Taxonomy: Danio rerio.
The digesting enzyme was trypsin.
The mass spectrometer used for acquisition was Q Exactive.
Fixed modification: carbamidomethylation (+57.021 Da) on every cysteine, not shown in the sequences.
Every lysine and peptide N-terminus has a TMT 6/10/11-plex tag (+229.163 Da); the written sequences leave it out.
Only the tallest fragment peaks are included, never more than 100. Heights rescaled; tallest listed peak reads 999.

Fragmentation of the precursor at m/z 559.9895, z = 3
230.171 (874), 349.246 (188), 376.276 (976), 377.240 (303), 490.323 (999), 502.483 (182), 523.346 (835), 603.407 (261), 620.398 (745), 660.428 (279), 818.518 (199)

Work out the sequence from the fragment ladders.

Since the precursor at m/z 559.9895 has charge 3+, its neutral mass is 1676.947 Da.

Beginning at water plus a proton (19.018), read the y ions from the C-terminus:
y1 376.276: +357.258 = K(+229.16)
y2 523.346: +147.070 = F
y3 620.398: +97.052 = P
Gap from the last y ion to MH+: 1057.56 = an open gap

Series: b; read from: N-terminus; start: a proton (1.007):
b1 377.240: +376.233 = F with the terminal +229.16
b2 490.323: +113.083 = L/I
b3 603.407: +113.084 = L/I
b4 660.428: +57.021 = G

Joining the ladders at b 660.428 and y 620.398: 398.14 = an open gap

That gives FLLG<gap 398.14>PFK; these steps do not settle the rest. Leu and Ile weigh the same, so both are written L.

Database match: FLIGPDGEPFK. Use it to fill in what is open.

PDGE weighs 398.144, for the gap of 398.14.
The peptide's calculated mass is 1676.954 Da.

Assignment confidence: 99%
Ion assignments: 230.171 whole tag, 349.246 a1, 376.276 y1, 377.240 b1, 490.323 b2, 523.346 y2, 603.407 b3, 620.398 y3, 660.428 b4